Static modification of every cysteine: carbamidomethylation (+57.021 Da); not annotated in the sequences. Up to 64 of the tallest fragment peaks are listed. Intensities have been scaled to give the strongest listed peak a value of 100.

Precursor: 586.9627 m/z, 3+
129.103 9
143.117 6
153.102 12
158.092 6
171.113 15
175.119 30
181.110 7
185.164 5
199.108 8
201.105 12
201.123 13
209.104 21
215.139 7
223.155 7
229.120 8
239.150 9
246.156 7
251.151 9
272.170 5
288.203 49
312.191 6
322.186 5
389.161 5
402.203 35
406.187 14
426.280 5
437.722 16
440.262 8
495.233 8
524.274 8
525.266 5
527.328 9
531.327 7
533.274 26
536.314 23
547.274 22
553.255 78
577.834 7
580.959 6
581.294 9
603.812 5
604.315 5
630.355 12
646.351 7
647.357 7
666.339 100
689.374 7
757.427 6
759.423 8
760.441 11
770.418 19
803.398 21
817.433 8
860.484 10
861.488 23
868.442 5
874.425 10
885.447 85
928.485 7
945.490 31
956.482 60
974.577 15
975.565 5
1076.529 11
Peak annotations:
int(GL-28) 143.117
y1-17 158.092
int(GL) 171.113
y1 175.119
int(AH-28) 181.110
int(AH) 209.104
int(LT) 215.139
int(HL-28) 223.155
b2-17 239.150
y2 246.156
int(HL) 251.151
int(AHL) 322.186
y3-17 389.161
y6^2 402.203
y3 406.187
b4 426.280
y7^2 437.722
y8^2 495.233
b5 527.328
b10^2 547.274
y4 553.255
p-18^3 580.959
p-18^3 M+1 581.294
b11^2 603.812
b11^2 M+1 604.315
y5 666.339
b7 770.418
y6 803.398
b8 885.447
a9 928.485
b9 956.482
Possible identities:
1. VRGLTQDDAHLFCAR 99%
Formula: C74H119N25O23S
Calculated monoisotopic mass: 1757.8631 Da
Error: +1.8 ppm
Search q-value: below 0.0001
Protein's organism: Frankia alni

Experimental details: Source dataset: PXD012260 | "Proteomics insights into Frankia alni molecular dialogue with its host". Sampled organism(s): Frankia alni ACN14a. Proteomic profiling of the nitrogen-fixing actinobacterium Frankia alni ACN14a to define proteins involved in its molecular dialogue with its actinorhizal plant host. For digestion, trypsin was used. Analysis was carried out on Q Exactive.